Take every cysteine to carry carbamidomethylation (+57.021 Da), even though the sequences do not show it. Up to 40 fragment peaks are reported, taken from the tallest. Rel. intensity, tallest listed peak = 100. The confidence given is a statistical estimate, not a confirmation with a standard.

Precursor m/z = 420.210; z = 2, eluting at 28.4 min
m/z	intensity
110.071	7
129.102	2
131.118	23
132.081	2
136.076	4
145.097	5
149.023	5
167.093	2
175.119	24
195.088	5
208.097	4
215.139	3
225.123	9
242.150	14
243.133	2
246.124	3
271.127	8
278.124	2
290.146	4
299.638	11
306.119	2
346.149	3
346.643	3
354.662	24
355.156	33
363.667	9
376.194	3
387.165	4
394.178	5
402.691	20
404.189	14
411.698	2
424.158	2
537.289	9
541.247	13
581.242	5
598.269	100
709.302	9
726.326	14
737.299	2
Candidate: LQGHNDR, probability 99%
Mods: none; Formula: C33H54N14O12; Protein match: WD repeat and FYVE domain-containing protein 2 (WDFY2, Q96P53); Observed mass: 838.405 Da; Order taken from the database: none
What each peak is: 175.119 y1; 290.146 y2; 404.189 y3; 541.247 y4; 271.127 y4²⁺; 598.269 y5; 299.638 y5²⁺; 726.326 y6; 363.667 y6²⁺; 242.150 b2; 387.165 y3-NH3; 581.242 y5-NH3; 709.302 y6-NH3; 354.662 y6-H2O²⁺; 355.156 y6-NH3²⁺; 225.123 b2-NH3; 411.698 precursor-NH3²⁺; 167.093 int(GH-CO); 195.088 int(GH); 424.158 int(GHND); 110.071 Imm-H

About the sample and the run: Organism(s): Homo sapiens. Fragmented using HCD.